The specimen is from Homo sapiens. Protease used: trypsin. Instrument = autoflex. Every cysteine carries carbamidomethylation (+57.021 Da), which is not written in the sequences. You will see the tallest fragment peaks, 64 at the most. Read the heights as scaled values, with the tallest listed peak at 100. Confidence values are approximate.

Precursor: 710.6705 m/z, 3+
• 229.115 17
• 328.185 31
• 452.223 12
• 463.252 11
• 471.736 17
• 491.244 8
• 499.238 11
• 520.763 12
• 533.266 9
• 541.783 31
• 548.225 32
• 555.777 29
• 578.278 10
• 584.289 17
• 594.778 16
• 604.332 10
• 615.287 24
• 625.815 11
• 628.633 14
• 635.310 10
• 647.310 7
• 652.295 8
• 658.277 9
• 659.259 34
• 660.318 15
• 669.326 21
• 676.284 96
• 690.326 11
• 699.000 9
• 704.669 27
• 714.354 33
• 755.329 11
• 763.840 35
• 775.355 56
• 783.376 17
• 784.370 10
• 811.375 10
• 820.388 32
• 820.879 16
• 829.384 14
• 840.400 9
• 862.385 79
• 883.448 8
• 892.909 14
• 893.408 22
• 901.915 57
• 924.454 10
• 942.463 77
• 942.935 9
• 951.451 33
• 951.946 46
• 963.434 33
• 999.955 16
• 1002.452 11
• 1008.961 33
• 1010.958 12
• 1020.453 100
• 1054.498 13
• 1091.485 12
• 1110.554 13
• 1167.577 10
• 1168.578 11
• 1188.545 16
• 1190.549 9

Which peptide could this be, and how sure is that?
LDVYLSHNPAGTSVQNMFH
Confidence in the match: 99%
Close rivals: none

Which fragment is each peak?
- b2, 229.115
- b3, 328.185
- LSHN internal, 452.223
- a4, 463.252
- b8^2+, 471.736
- b4, 491.244
- y4, 548.225
- b10^2+, 555.777
- b11^2+, 584.289
- y11^2+, 594.778
- b5, 604.332
- b12-18^2+, 625.815
- y5-17, 659.259
- b13-18^2+, 669.326
- y5, 676.284
- p-18^3+, 704.669
- y14-17^2+, 755.329
- y14^2+, 763.840
- y6, 775.355
- b15-17^2+, 783.376
- y15-18^2+, 811.375
- y15^2+, 820.388
- b16-17^2+, 840.400
- y7, 862.385
- y16-18^2+, 892.909
- y16-17^2+, 893.408
- y16^2+, 901.915
- b8-18, 924.454
- b8, 942.463
- y17-17^2+, 942.935
- y17^2+, 951.451
- y17^2+ isotope, 951.946
- y8, 963.434
- y18-18^2+, 999.955
- y9-18, 1002.452
- y18^2+, 1008.961
- y9, 1020.453
- y10, 1091.485
- b10, 1110.554
- b11, 1167.577
- b11 isotope, 1168.578
- y11, 1188.545

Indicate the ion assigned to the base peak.
The m/z 1020.453 peak is y9, meaning the last 9 residues (GTSVQNMFH), charge 1+.

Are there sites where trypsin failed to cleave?
There are none.

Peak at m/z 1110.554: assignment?
It is b10 at m/z 1110.554: the first 10 residues (LDVYLSHNPA), charge 1+.

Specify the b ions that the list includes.
b2, b3, b4, b5, b8, b10 and b11.